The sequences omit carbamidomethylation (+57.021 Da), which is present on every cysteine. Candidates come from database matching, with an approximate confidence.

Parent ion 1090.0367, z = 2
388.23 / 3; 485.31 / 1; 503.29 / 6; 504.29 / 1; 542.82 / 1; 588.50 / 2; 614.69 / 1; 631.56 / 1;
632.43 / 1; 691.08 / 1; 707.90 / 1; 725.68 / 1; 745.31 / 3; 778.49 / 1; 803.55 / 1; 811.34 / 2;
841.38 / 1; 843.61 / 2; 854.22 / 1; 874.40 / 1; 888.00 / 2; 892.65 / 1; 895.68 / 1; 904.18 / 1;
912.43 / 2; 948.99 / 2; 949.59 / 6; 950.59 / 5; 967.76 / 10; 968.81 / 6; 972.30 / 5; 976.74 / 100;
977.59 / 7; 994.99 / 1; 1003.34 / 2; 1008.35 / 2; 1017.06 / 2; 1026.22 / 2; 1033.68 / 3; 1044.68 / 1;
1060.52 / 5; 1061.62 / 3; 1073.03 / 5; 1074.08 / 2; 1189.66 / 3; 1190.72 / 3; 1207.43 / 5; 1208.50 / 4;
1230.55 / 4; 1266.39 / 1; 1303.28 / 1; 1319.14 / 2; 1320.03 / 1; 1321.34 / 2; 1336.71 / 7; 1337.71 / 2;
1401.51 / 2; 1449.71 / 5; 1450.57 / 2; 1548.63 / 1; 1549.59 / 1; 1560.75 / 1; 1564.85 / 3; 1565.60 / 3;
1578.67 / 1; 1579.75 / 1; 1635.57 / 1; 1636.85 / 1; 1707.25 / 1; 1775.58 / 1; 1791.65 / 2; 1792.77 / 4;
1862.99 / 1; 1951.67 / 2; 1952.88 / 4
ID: NIPFEELEEEGNFKDAAVK
Certainty: near certain, 99%
Theoretical neutral mass: 2178.0481 Da | Error: +4.9 ppm | Matched intensity: 57% | Bonds covered: 7 of 18 | Source protein: C3H1-type domain-containing protein (Tb11.46.0009, Q386W1)
Peak labels:
mz,ion
388.23,y4
503.29,y5
949.59,y9
1336.71,y12
1449.71,y13
976.74,y17++
843.61,b7
1230.55,b10
1548.63,b13
1060.52,y10-H2O
1189.66,y11-H2O
967.76,b17++ or y17-H2O++
504.29,y5 M+1
1061.62,y10-H2O M+1
1337.71,y12 M+1
1450.57,y13 M+1
1549.59,b13 M+1

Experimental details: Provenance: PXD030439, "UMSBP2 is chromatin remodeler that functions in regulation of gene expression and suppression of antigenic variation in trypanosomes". The analysed material came from Trypanosoma brucei. The sample was digested using trypsin. For these measurements the instrument was LTQ Orbitrap and fragmentation was done by CID. Fragment m/z values are accurate only to about 0.5.